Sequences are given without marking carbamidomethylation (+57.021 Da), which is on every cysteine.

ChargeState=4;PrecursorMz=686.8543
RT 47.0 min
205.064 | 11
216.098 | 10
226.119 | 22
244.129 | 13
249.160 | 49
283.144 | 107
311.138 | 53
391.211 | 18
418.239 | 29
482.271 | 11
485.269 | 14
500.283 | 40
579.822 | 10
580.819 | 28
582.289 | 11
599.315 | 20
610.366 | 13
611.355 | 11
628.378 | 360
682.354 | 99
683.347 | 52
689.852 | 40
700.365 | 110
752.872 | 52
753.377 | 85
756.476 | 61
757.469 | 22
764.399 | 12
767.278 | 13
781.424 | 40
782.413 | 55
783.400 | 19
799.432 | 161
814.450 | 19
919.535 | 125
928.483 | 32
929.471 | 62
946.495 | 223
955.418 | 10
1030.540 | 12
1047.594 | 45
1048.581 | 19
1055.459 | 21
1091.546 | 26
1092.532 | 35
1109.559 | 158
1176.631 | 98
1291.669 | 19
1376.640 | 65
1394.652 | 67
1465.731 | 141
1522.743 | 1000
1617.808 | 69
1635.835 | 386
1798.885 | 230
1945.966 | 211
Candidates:
* DKLQNTVFYLGSSDEQYKPIRDK 98%
Mods: none | Chemical formula: C122H190N32O40 | Explained intensity: 91% | Bond coverage: 17 of 22 | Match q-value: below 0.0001 | Protein match: Fucose-specific lectin (SMACR_08704, A0A8S8ZP26) | Protein's organism: Sordaria macrospora | Neutral mass: 2743.388 Da | Order not fixed by the main ion series: D1-K2, L3-Q4, P19-I20, R21-K23
Peaks accounted for: 418.239 = y3 +RDK; 628.378 = y5 +PI; 756.476 = y6 +K; 919.535 = y7 +Y; 1047.594 = y8 +Q; 1176.631 = y9 +E; 1291.669 = y10 +D; 689.852 = y11(2+) +S; 1465.731 = y12 +S; 1522.743 = y13 +G; 1635.835 = y14 +L; 1798.885 = y15 +Y; 1945.966 = y16 +F; 682.354 = y17(3+) +V; 244.129 = b2 +DK; 485.269 = b4 +LQ; 599.315 = b5 +N; 700.365 = b6 +T; 799.432 = b7 +V; 946.495 = b8 +F; 1109.559 = b9 +Y; 610.366 = y5-18; 611.355 = y5-17; 579.822 = y9-18(2+); 752.872 = y13-18(2+); 753.377 = y13-17(2+); 1617.808 = y14-18; 226.119 = b2-18; 582.289 = b5-17; 683.347 = b6-17; 781.424 = b7-18; 782.413 = b7-17; 391.211 = b7-18(2+); 928.483 = b8-18; 929.471 = b8-17; 1091.546 = b9-18; 1092.532 = b9-17; 216.098 = int. NT; 283.144 = int. FY-28; 311.138 = int. FY; 482.271 = int. PIRD

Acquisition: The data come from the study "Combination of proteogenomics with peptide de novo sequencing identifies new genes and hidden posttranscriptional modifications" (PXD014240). Sample source (organism): Sordaria macrospora. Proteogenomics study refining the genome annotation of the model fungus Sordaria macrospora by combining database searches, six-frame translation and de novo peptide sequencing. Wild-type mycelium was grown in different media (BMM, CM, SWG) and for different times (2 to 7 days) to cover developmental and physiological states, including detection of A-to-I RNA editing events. Sample conditions: strain: R19027 (wild type); genotype: wild type; genome: PRJNA391581; material: mycelium; time: 7 days; medium: BMM liquid medium; method: trypsin digestion, pH 8. Digestion: trypsin.